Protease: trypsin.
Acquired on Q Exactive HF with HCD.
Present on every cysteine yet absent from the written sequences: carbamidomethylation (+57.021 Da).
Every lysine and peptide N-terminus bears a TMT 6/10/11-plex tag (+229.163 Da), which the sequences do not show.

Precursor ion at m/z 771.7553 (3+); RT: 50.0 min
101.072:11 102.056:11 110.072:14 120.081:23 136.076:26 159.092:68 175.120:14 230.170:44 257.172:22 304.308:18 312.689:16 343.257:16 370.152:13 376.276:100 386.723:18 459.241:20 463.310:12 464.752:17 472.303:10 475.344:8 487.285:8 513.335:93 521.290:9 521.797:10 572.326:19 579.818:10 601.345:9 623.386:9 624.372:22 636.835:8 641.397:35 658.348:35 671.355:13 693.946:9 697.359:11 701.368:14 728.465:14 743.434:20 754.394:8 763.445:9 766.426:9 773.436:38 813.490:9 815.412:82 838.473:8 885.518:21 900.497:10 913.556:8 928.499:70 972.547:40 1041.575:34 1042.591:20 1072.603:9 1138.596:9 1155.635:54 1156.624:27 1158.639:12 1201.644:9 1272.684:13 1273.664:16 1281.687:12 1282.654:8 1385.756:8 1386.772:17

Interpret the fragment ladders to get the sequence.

The precursor ion at m/z 771.7553 carries charge 3+, so its neutral mass is 2312.244 Da.

y ladder (C-terminus first), start = water + proton (19.018):
y1 376.276: +357.258 = K(+229.16)
y2 513.335: +137.059 = H
y3 641.397: +128.062 = Q
y5 885.518: +244.121 = a mass that would fit F + P, or L/I + M
y6 972.547: +87.029 = S
y7 1158.639: +186.092 = W
y8 1272.684: +114.045 = N
y9 1385.756: +113.072 = L/I
Last y ion to MH+: 927.50 = an unassigned stretch

From a start of one proton (1.007), the b ions read from the N-terminal end:
b2 459.241: +458.234 = a mass that would fit D + N, after taking off the terminal +229.16
b3 572.326: +113.085 = L/I
b4 701.368: +129.042 = E
b5 815.412: +114.044 = N
b6 928.499: +113.087 = L/I
b7 1041.575: +113.076 = L/I
b8 1155.635: +114.060 = N

The steps fix [gap 458.234]LENLLNWS[gap 244.121]QHK, where a mass stands for residues that they leave open. Any L could be I.

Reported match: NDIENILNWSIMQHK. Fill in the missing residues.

[TMT6plex]-ND accounts for the 458.234 gap (calc. 458.233).
IM accounts for the 244.121 gap (calc. 244.125).
Peptide mass: 2312.235 Da (calculated).

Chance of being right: 0.99
Peak assignments: 101.072 -> immonium Q; 102.056 -> immonium E; 110.072 -> immonium H; 159.092 -> immonium W; 230.170 -> cleaved tag; 257.172 -> y2^2; 312.689 -> y3-NH3^2; 376.276 -> y1; 386.723 -> y4^2; 459.241 -> b2; 513.335 -> y2; 572.326 -> b3; 579.818 -> y7^2; 623.386 -> y3-H2O; 624.372 -> y3-NH3; 636.835 -> y8^2; 641.397 -> y3; 701.368 -> b4; 815.412 -> b5; 885.518 -> y5; 900.497 -> a6; 928.499 -> b6; 972.547 -> y6; 1041.575 -> b7; 1138.596 -> b8-NH3; 1155.635 -> b8; 1158.639 -> y7; 1272.684 -> y8; 1385.756 -> y9
Likely co-fragmented peptide: LEEVLVNELTR, charge 2, m/z 772.45; its peaks: 175.120 -> y1; 601.345 -> b3; 813.490 -> b5; 1072.603 -> y9; 1201.644 -> y10